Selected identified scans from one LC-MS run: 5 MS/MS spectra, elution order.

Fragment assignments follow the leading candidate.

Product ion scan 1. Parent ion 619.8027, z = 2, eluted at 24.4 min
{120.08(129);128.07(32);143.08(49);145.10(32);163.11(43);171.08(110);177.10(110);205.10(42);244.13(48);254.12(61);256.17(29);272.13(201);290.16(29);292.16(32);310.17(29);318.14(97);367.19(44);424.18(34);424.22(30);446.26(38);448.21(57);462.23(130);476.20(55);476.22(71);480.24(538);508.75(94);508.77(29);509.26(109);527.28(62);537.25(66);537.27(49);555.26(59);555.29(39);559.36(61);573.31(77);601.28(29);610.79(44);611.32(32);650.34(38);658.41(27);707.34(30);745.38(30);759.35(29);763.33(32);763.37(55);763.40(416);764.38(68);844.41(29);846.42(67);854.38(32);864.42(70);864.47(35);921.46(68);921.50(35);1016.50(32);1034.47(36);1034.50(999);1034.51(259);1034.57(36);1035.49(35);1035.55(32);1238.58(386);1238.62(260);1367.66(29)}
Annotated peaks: y4 at 537.27, y8 at 921.46, y9 at 1034.57, b3 at 318.14, y6-NH3²⁺ at 367.19, y7-H2O at 846.42, y7-NH3²⁺ at 424.22, y9-H2O²⁺ at 508.77, y9-NH3²⁺ at 509.26, a3 at 290.16, p-H2O²⁺ at 610.79
Suggested sequence: M[+15.9949]GLGNGRRSM[+15.9949]K 85%
Modified residues: oxidation on M1 and oxidation on M10; Formula: C47H87N19O16S2; Mass error: -9.0 ppm; Residues the ladder does not order: M1-G2, G4-R7, R8-K11

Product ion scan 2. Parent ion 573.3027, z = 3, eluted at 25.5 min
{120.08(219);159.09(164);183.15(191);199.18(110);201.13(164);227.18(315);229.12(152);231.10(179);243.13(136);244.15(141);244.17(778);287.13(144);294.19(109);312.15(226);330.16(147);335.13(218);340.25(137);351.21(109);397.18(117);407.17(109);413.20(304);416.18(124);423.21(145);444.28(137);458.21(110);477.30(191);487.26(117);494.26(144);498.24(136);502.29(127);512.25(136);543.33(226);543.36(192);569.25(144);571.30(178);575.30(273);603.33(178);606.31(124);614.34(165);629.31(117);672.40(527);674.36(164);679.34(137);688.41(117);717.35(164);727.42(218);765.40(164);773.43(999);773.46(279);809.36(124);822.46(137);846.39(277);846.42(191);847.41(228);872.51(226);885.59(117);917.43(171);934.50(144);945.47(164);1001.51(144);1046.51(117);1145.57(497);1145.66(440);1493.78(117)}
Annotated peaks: y2 at 244.17, y4 at 444.28, y6 at 672.40, y7 at 773.43, y8 at 872.51, b7 at 717.35, b8 at 846.39, b9 at 945.47, b10 at 1046.51, int. TGQE at 416.18
Suggested sequence: YGPLTGQEVTEVTVPK 90%
Modified residues: none; Formula: C77H124N18O26; Mass error: -4.2 ppm; Residues the ladder does not order: Y1-Q7, E11-V12, T13-V14, P15-K16

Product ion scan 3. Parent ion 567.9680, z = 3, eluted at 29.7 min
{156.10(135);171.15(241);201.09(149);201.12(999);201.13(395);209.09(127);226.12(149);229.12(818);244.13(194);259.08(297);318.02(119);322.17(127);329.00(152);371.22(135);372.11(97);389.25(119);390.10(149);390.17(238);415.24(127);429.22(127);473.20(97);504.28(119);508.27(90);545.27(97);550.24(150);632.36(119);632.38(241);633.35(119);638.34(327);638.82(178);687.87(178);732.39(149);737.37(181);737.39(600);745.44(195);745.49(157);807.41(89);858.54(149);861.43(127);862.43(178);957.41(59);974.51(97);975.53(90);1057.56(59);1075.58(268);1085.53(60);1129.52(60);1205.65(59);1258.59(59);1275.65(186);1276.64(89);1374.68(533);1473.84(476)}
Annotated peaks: y3 at 389.25, y4 at 504.28, y6 at 732.39, y7 at 861.43, y8 at 974.51, y9 at 1075.58, y11 at 1275.65, y11²⁺ at 638.34, y12²⁺ at 687.87, y13²⁺ at 737.39, b2 at 229.12, b10 at 1085.53, y2-NH3 at 244.13, y9-H2O at 1057.56, a2 at 201.12
Suggested sequence: DIVVAETLEDLDKNK 99%
Modified residues: none; Formula: C73H124N18O28; Mass error: -0.6 ppm; Residues the ladder does not order: D1-I2, A5-E6, K13-K15

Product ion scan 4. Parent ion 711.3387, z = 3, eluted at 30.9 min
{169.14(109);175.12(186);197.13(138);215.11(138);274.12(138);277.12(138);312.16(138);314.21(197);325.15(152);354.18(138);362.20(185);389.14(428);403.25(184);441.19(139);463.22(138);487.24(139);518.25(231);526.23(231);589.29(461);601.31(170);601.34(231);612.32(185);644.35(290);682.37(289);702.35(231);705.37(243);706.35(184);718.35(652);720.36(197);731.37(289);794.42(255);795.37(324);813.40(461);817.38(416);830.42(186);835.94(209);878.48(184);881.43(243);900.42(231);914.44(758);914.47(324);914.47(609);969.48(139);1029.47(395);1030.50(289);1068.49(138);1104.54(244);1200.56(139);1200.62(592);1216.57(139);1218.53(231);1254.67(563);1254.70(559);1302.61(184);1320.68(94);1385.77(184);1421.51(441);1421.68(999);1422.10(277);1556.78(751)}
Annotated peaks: y4 at 518.25, y5 at 589.29, y6 at 718.35, y8 at 914.47, y9 at 1029.47, y11 at 1302.61, b7 at 731.37, b8 at 830.42, b3-H2O at 312.16, b8-NH3 at 813.40, b9-NH3 at 900.42, b11-H2O at 1200.56
Suggested sequence: VTENSLSVSWDPVEADIDR 90%
Modified residues: none; Formula: C91H142N24O35; Mass error: -5.9 ppm; Residues the ladder does not order: V1-S7, S9-W10, P12-V13, D16-R19

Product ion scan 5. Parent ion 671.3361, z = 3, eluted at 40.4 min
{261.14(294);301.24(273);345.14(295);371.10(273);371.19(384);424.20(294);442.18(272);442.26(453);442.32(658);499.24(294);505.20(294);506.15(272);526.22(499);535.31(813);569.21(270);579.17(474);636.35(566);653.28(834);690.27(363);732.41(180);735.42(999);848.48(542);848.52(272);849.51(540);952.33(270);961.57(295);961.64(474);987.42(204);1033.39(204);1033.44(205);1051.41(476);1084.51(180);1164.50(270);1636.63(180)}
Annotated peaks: y5 at 535.31, y6 at 636.35, y7 at 735.42, y8 at 848.52, b8 at 952.33, b9 at 1051.41, b10 at 1164.50, b6-H2O at 690.27, b9-CH4SO at 987.42, b9-H2O at 1033.39
Suggested sequence: EM[+15.9949]SC[+57.0215]IAEDVIIVTSSLTK 90%
Modified residues: oxidation on M2 and carbamidomethylation on C4; Formula: C84H146N20O32S2; Mass error: +0.6 ppm; Residues the ladder does not order: E1-D8, S14-K18

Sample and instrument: Source species: Mus musculus. PFA-fixed, EDTA-decalcified cryosections, laser microdissection; SDS extraction, in-gel trypsin digestion; nanoLC C18 40-min gradient on TripleTOF 5600+, data-dependent acquisition, triplicate injections; Mascot search, spectral counting. Sample details: strain: C57BL/6J; material: periodontal ligament, distal side (tension); treatment: orthodontic tooth movement (Ni-Ti coil spring, 25 gf); time: 14 days. The enzyme used for digestion was trypsin. The mass spectrometer used for acquisition was TripleTOF 5600.